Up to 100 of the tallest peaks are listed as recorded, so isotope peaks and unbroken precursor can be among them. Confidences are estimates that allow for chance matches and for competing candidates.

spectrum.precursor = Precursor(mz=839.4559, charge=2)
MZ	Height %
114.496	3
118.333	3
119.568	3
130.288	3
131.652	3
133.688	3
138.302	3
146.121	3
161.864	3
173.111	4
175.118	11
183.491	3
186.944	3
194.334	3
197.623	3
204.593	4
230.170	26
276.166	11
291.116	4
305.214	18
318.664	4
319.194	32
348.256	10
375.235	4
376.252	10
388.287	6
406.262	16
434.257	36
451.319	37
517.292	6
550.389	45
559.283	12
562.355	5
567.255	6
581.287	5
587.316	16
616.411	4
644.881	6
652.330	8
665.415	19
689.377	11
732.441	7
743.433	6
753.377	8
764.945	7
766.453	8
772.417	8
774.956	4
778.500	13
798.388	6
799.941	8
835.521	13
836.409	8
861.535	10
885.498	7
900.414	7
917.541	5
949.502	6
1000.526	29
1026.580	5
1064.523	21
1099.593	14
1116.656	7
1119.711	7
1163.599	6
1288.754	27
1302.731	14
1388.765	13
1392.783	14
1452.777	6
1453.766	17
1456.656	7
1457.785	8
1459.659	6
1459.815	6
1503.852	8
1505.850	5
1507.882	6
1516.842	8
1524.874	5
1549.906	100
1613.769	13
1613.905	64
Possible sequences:
1) [TMTpro]-EM[Oxidation]ATM[Oxidation]IDVK[TMTpro] [confident, 99%]
Elemental formula: C59[13C]14H126N12[15N]4O23S2
Explained intensity: 30%
Source protein: Cadherin-5 (Cdh5, P55284)
Residues: 704-712
Species: Mus musculus
Observed mass: 1676.897 Da
Explained peaks: cleaved tag at 305.214 | a1 at 406.262 | b1 at 434.257 | y1 at 451.319 | b2-CH4SO at 517.292 | y2 at 550.389 | b2 at 581.287 | b3 at 652.330 | y3 at 665.415 | b4-CH4SO at 689.377 | b4 at 753.377 | y4 at 778.500 | b5-CH4SO at 836.409 | y5-CH4SO at 861.535 | b5 at 900.414 | b6-CH4SO at 949.502 | y6 at 1026.580 | b7-CH4SO at 1064.523 | b8-CH4SO at 1163.599

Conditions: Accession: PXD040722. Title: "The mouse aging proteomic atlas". The sample was prepared from Mus musculus. The sample: strain: C57BL/6J; genotype: wild type; mixed in run: ages 6, 15, 24 and 30 months. Protein digestion was performed with trypsin. These spectra were measured on Orbitrap Fusion Lumos.